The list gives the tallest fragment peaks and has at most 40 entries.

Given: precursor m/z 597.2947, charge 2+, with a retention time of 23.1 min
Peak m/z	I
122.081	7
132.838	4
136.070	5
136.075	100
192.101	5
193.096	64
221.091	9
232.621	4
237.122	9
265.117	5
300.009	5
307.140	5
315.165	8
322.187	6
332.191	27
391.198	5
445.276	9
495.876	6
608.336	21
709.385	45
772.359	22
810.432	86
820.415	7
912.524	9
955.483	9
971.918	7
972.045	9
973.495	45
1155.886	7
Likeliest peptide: GYYTTYLNAK [99%]
Formula: C56H80N12O17
Theoretical neutral mass: 1192.5764 Da
Precursor mass error: -1.3 ppm
Explained intensity: 81%
Bonds covered: 6 of 9
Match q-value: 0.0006
Protein match: Thioredoxin like protein (SS50377_15745, V6LIQ5)
Precursor neutral mass: 1192.575 Da
Marked peaks:
- 136.075: imm(Y)
- 193.096: a(2)
- 221.091: b(2)
- 237.122: int. YT-CO
- 265.117: int. YT
- 315.165: y(3)-NH3
- 332.191: y(3)
- 391.198: int. YLN
- 445.276: y(4)
- 608.336: y(5)
- 709.385: y(6)
- 810.432: y(7)
- 955.483: y(8)-H2O
- 973.495: y(8)

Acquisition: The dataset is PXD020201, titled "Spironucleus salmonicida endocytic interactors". Sample species: Spironucleus salmonicida. The study looks at the endocytic system of Giardia lamblia and related metamonads, including clathrin heavy chain (CHC) and light chain across lineages. For Spironucleus salmonicida, HA-tagged CHC interactors were identified by native (non-cross-linked) co-immunoprecipitation, with co-IPs from non-transgenic wild-type parasites as controls. The sample: extract: native anti-HA co-immunoprecipitation eluate. Cleaved with trypsin. Data were collected on Orbitrap Fusion Lumos.